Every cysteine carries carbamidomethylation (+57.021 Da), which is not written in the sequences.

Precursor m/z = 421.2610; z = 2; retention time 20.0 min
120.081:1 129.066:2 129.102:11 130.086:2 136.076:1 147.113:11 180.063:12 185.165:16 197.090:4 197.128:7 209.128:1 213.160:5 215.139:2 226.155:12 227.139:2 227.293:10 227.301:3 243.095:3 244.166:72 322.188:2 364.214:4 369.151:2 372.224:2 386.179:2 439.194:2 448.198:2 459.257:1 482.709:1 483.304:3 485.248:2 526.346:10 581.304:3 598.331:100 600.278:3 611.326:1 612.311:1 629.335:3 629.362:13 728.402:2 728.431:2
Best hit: LVGISQPK - 99%
Modified residues: none | Error: +0.6 ppm | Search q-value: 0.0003 | From protein: Receptor-type tyrosine-protein phosphatase eta (PTPRJ, Q12913) | Position in protein: 1050-1057 | Neutral mass: 840.507 Da
Peak labels:
* 129.10 = y1-H2O
* 130.09 = y1-NH3
* 147.11 = y1
* 185.17 = a2
* 213.16 = b2
* 226.16 = y2-H2O
* 227.14 = y2-NH3
* 244.17 = y2
* 372.22 = y3
* 459.26 = y4
* 629.36 = y6
* 728.43 = y7

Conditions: Organism of origin: Homo sapiens. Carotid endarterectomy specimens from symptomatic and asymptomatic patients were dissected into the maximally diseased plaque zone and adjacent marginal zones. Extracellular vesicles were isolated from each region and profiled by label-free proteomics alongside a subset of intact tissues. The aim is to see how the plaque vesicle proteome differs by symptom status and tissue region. Digestion of the proteins employed trypsin. MS2 spectra: HCD, acquired on Orbitrap Exploris 480.